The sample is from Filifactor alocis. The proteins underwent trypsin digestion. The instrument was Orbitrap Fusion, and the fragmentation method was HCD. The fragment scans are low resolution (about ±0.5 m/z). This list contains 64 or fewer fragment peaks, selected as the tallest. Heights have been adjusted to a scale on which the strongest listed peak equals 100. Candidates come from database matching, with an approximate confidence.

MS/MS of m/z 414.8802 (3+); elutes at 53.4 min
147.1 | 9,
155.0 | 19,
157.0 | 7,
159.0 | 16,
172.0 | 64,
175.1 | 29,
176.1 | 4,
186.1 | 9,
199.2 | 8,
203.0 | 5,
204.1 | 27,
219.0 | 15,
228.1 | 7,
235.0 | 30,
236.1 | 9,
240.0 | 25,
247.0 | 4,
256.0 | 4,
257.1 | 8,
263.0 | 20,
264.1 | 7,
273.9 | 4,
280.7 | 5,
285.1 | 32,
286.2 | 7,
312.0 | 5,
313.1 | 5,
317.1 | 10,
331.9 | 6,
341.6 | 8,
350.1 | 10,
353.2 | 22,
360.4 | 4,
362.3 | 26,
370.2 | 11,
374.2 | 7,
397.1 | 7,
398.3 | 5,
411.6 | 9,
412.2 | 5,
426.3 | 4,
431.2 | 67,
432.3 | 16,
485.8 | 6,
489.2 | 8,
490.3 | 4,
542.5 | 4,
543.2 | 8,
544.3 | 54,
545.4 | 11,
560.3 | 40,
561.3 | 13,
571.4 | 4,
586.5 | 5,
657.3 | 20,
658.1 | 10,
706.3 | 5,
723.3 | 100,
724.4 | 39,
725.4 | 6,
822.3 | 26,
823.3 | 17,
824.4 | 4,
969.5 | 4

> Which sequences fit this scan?
- ASDFVYAWKR - 0.99

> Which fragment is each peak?
- y1, 175.1
- b3-H2O, 256.0
- b3, 273.9
- y4^2, 280.7
- y2-H2O, 285.1
- y5^2, 362.3
- y6^2, 411.6
- y3, 489.2
- y4-NH3 or y8^2, 543.2
- y4, 560.3
- y4 M+1, 561.3
- y9^2, 586.5
- y5-NH3, 706.3
- y5, 723.3
- y5 M+1, 724.4
- y6, 822.3
- y6 M+1, 823.3
- y7, 969.5